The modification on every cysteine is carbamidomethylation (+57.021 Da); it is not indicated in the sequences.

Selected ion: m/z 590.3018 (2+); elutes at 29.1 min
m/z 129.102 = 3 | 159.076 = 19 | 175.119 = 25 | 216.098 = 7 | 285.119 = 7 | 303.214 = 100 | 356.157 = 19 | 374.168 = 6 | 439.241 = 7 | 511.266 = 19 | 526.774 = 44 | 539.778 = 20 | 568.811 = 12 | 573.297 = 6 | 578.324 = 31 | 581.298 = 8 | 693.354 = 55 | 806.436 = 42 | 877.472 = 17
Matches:
1. TGGSALDSSTRK (0.99)
Mods: none; Molecular formula: C46H82N16O20; Monoisotopic mass: 1178.5891 Da; Explained intensity: 81%; Cleavages seen: 8 of 11; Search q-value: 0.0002; Protein match: DSBA-like thioredoxin domain-containing protein (PP_1759, Q88M16); Protein positions: 35-46; Taxon: Pseudomonas putida; Measured neutral mass: 1178.589 Da; Residues whose order the peaks leave open: S8-T10, R11-K12
Ion assignments:
303.214: y2+
693.354: y6+
806.436: y7+
578.324: y5+
539.778: y11++
356.157: b5-H2O+
159.076: b2+
511.266: y10++
877.472: y8+
581.298: parent-H2O++
285.119: b4-H2O+
216.098: b3+
439.241: y8++
374.168: b5+
129.102: y1-H2O+

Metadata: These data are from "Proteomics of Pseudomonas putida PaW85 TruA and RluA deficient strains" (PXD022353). Biological source: Pseudomonas putida KT2440. The protein sample was treated with trypsin for digestion. The instrument was LTQ Orbitrap XL.